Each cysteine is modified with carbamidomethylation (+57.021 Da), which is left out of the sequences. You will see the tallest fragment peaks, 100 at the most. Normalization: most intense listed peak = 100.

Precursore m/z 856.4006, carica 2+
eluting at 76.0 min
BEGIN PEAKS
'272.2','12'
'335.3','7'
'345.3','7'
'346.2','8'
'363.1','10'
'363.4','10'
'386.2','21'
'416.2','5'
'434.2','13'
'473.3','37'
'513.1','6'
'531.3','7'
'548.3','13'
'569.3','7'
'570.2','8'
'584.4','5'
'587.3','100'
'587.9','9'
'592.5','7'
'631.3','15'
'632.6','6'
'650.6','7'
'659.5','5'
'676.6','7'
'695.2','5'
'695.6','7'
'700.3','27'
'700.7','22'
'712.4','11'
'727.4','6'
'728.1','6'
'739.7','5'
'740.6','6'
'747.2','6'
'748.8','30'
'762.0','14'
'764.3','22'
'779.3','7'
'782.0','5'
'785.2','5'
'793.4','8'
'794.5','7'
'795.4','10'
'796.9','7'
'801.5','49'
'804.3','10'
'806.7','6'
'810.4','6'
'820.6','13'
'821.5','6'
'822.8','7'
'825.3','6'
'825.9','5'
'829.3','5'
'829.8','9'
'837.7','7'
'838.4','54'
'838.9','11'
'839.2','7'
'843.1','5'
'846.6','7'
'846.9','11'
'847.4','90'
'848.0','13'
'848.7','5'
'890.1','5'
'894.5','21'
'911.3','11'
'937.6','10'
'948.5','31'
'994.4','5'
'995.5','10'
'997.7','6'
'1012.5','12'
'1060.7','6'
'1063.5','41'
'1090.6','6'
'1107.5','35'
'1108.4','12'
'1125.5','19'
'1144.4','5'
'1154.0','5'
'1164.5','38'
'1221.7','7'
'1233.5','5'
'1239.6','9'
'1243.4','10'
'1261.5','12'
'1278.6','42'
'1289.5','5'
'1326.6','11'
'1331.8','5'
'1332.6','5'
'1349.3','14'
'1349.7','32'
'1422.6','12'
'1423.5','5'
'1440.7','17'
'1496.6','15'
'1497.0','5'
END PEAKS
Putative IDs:
#1 NTFANTDFTINSNPR (near certain)
Modified residues: none | Elemental formula: C73H110N22O26 | Share of listed intensity explained: 63% | Backbone bonds with an ion: 12 of 14 | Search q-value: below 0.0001
Peak identities: y2 272.2, b3-H2O 345.3, b3-NH3 346.2, b3 363.1, y3 386.2, b4-H2O 416.2, b4 434.2, y4 473.3, b5-NH3 531.3, b5 548.3, y5-H2O 569.3, y5-NH3 570.2, y5 587.3, b6-H2O 631.3, y6 700.3, y13 2+ 748.8, b7 764.3, y7 801.5, prec-H2O 2+ 847.4, b8 911.3, y8 948.5, b9-H2O 994.4, b9-NH3 995.5, b9 1012.5, y9 1063.5, b10-H2O 1107.5, b10-H2O 13C 1108.4, b10 1125.5, y10 1164.5, b11-H2O 1221.7, b11 1239.6, y11-NH3 1261.5, y11 1278.6, b12 1326.6, y12-NH3 1332.6, y12 1349.7, b13-H2O 1422.6, b13-H2O 13C 1423.5, b13 1440.7, y13 1496.6

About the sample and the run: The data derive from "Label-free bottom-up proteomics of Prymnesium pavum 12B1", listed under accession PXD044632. The sample derives from Prymnesium parvum. Conditions of this sample: strain: 12B1; material: lyophilized cell pellet; extract: tryptic peptides (urea/SDS lysate). Digested with trypsin. Data were collected with CID fragmentation on Orbitrap Fusion. Fragment tolerance: 0.5 m/z.